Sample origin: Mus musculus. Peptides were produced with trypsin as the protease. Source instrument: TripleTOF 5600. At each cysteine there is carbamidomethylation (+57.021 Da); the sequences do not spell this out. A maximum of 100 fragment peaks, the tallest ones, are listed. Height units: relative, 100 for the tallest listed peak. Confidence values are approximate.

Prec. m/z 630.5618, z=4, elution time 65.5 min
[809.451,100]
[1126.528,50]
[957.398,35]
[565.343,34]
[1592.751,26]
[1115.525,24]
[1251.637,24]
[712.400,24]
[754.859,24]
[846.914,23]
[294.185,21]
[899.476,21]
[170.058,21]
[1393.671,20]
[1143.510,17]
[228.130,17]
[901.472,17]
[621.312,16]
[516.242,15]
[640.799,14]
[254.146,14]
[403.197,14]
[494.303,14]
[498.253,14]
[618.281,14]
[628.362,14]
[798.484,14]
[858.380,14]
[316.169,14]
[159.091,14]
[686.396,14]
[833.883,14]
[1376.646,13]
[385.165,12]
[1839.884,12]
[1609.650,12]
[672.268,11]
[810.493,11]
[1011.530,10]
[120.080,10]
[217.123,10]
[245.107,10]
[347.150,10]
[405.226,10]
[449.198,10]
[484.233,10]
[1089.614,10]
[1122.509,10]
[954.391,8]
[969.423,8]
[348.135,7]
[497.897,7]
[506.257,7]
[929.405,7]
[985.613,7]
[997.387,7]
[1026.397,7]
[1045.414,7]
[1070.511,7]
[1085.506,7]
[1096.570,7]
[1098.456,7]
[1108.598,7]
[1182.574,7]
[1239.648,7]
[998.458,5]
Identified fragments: y2 +FK (294.185), y4 +SL (494.303), y5 +A (565.343), y6 +F (712.400), y7 +P (809.451), y7^2+ (405.226), y11 (1239.648), b8 (1143.510), b9^2+ +H (640.799), b10 +L (1393.671), b11^2+ +D (754.859), b10-NH3 (1376.646), b15-NH3^2+ (969.423), internal-PFA (316.169), internal-PFAS (403.197), Imm-F (120.080), Imm-W (159.091)
Peptide matches:
  WCERPEWVHLDTTPFASLFK - 90%
PTMs: only the fixed ones
Molecular formula: C118H167N29O31S
Monoisotopic mass: 2518.2104 Da
Precursor mass error: +3.1 ppm
Source protein: Glucose-6-phosphatase catalytic subunit 1 (G6pc1, P35576)
Protein positions: 244-263
Species: Mus musculus
Measured neutral mass: 2518.218 Da